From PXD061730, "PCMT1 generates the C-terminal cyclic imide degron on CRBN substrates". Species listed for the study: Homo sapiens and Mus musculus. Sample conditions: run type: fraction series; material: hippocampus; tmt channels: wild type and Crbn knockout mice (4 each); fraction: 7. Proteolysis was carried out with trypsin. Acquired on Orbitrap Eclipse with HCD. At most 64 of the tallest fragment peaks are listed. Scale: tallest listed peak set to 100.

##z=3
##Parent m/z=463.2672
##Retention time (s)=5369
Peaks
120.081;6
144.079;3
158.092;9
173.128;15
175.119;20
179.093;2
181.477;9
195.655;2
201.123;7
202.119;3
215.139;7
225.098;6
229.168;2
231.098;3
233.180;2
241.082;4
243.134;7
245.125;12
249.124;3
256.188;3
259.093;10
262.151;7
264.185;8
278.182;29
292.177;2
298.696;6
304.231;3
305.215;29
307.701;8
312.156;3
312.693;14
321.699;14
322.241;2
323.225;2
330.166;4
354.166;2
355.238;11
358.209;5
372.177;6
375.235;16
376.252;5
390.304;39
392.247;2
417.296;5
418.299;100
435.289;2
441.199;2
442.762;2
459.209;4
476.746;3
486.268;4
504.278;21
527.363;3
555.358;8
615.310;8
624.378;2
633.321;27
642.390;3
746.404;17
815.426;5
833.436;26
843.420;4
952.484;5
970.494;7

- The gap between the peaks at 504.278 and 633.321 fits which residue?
  The residue matching the gap of 129.043 is glutamate (E), residue mass 129.043.

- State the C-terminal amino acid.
  Arginine, i.e. R.

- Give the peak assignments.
  y1 +R = 175.119, y2 +S = 262.151, y3 +L = 375.235, y4 +E = 504.278, y5 +E = 633.321, y6 +L = 746.404, y7 +S = 833.436, y8 +H = 970.494, b1 +(+304.21)-I = 418.299, b2 +H = 555.358, b2^2+ = 278.182, b3 +S = 642.390, b3^2+ = 321.699, b5^2+ +LE = 442.762, y1-17 = 158.092, y2-17 = 245.125, y3-17 = 358.209, y4-18 = 486.268, y5-18 = 615.310, y7-18 = 815.426, y8-18 = 952.484, y8-18^2+ = 476.746, b3-18 = 624.378, b3-18^2+ = 312.693, a1 = 390.304, a2 = 527.363, int. SL-28 = 173.128, int. SL = 201.123, int. LE-28 = 215.139, int. HS = 225.098, int. EE-28 = 231.098, int. EE-18 = 241.082, int. LE = 243.134, int. EE = 259.093, int. SLE-18 = 312.156, int. SLE = 330.166, int. LEE-18 = 354.166, int. LEE = 372.177, int. SLEE = 459.209, intact tag = 305.215

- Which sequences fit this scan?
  {"(+304.21)-IHSLEELSR": "firm, 99%"}

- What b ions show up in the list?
  b1, b2, b3 and b5.

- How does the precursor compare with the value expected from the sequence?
  +0.4 ppm, based on a calculated m/z of 463.2670.

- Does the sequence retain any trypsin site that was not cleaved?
  No site was missed.